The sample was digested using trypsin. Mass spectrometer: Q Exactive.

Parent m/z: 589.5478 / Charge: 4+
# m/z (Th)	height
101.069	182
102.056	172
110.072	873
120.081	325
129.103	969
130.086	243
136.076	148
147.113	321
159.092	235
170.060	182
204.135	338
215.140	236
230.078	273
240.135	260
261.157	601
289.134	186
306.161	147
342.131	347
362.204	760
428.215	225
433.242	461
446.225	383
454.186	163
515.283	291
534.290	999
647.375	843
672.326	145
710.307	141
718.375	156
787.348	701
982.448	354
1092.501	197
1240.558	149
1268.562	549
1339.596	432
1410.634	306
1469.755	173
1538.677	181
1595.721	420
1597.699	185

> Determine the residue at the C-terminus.
Lysine (K)

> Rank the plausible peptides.
KETSPEDVGGMHAAQGILTATGGK
How sure: 99%

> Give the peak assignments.
E immonium 102.056
H immonium 110.072
y1-H2O 129.103
y1-NH3 130.086
y1 147.113
y2 204.135
internal LT 215.140
b2-H2O 240.135
y3 261.157
internal PED 342.131
y4 362.204
b4-H2O 428.215
y5 433.242
b4 446.225
y6 534.290
y7 647.375
b6 672.326
b7 787.348
b10-H2O 982.448
a12 1240.558
b12 1268.562
b13 1339.596
b14 1410.634
y16 1469.755
b16 1595.721